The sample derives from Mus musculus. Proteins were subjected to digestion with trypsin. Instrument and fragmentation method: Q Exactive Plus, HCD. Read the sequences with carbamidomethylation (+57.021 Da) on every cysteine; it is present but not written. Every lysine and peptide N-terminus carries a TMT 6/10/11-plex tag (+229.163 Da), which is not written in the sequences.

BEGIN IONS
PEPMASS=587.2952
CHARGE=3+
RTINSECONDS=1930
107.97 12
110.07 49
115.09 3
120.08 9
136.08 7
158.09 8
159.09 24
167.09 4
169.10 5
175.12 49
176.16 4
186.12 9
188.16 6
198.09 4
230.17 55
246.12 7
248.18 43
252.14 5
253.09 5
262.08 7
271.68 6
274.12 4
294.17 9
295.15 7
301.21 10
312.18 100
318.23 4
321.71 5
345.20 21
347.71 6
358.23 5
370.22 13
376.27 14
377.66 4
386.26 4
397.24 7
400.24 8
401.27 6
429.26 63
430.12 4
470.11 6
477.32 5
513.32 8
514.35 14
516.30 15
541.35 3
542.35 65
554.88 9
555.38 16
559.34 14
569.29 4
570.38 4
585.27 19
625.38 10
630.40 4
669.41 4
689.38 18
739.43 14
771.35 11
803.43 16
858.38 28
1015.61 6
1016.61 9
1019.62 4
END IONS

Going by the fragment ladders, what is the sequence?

Precursor: m/z 587.2952; charge: 3+; neutral mass: 1758.864 Da.

With water plus a proton (19.018) as the starting point, the y ladder from the C-terminus reads:
y1 175.12: +156.10 = R
y2 312.18: +137.06 = H
y 585.27: +273.09 = an open gap
y 771.35: +186.08 = W
y 858.38: +87.03 = S
Step from the final y ion to the whole peptide (MH+): 901.49 = an open gap

With a proton (1.007) as the starting point, the b ladder from the N-terminus reads:
b1 301.21: +300.20 = A with the terminal +229.16
b2 429.26: +128.05 = Q
b3 542.35: +113.09 = L/I
b4 689.38: +147.03 = M(+15.99)
b5 803.43: +114.05 = N

From b 803.43, y 858.38 and the neutral mass: 99.07 = V

From these steps alone: AQLM(ox)NVSW<gap 273.09>HR. Each L may be isoleucine.

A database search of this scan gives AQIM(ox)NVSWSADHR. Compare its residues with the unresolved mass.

273.09: SAD, 273.096 by calculation
The whole peptide comes to 1758.867 Da, against 1758.864 measured.

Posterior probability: 0.99
Fragment annotation: imm(H) at 110.07; y1-17 at 158.09; imm(W) at 159.09; y1 at 175.12; intact tag at 230.17; int SW-28 at 246.12; int DH at 253.09; int M(ox)N at 262.08; int SW at 274.12; y2-18 at 294.17; y2-17 at 295.15; b1 at 301.21; y2 at 312.18; y6-17^2+ at 377.66; a2 at 401.27; b2 at 429.26; a3 at 514.35; b3 at 542.35; y5 at 585.27; b4-64 at 625.38; b4 at 689.38; b5-64 at 739.43; y6 at 771.35; b5 at 803.43; y7 at 858.38